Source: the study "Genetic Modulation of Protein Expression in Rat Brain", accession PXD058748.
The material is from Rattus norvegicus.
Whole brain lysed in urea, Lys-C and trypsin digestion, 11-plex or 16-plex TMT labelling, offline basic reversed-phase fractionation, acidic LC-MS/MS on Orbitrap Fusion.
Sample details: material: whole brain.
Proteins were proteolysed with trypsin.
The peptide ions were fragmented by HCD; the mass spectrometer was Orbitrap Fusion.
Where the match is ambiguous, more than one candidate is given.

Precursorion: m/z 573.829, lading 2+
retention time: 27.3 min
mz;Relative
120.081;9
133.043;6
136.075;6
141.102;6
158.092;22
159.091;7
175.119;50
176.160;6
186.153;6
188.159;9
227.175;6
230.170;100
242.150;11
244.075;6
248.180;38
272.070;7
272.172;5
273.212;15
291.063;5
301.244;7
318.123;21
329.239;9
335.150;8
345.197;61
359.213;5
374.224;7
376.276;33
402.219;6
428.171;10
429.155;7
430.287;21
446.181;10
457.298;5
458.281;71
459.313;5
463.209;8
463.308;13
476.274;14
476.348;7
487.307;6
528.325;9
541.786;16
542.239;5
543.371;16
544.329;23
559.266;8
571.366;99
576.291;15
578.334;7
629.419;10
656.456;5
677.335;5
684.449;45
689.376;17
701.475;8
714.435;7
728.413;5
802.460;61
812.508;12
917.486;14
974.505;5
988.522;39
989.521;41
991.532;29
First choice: (+229.16)-DIILQC(+57.02)R
Reliability: possible
Other contenders: (+229.16)-DLLIQC(+57.02)R - possible; (+229.16)-DLILQC(+57.02)R - unlikely
Peak labels under the best match: 133.043 = immonium C(cam), 158.092 = y1-NH3, 175.119 = y1, 227.175 = int. II, 230.170 = whole tag, 242.150 = int. LQ, 318.123 = y2-NH3, 335.150 = y2, 345.197 = b1, 430.287 = a2, 446.181 = y3-NH3, 458.281 = b2, 463.209 = y3, 543.371 = a3, 559.266 = y4-NH3, 571.366 = b3, 576.291 = y4, 656.456 = a4, 684.449 = b4, 689.376 = y5, 802.460 = y6, 812.508 = b5